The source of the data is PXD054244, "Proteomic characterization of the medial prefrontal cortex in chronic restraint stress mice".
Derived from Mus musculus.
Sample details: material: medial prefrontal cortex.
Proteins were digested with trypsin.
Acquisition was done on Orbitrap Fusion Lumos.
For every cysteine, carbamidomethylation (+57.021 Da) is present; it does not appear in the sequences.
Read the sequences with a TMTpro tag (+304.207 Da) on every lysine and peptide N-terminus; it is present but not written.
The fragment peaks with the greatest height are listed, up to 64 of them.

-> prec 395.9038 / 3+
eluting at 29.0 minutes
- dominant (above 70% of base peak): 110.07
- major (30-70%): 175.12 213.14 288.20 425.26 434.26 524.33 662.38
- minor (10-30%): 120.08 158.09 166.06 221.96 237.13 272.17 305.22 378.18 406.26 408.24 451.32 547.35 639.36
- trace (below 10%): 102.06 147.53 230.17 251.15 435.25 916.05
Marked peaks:
y1 +R: 175.12
y2 +L: 288.20
y3 +H: 425.26
y3 2+: 213.14
y4 +V: 524.33
y5 +D: 639.36
b1 +E: 434.26
b2 +L: 547.35
b3 +D: 662.38
y1-NH3: 158.09
y3-NH3: 408.24
a1: 406.26
VH internal: 237.13
HL internal: 251.15
Imm-E: 102.06
Imm-H: 110.07
cleaved tag: 305.22
Proposed peptide: ELDVHLR
Estimated confidence: 99%
PTMs: only the fixed ones
Formula: C46[13C]7H89N13[15N]2O15
Monoisotopic mass: 1184.6838 Da
Precursor error: +4.8 ppm
Matched intensity: 85%
Bond coverage: 6 of 6
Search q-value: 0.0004
Stretches of unproven order: none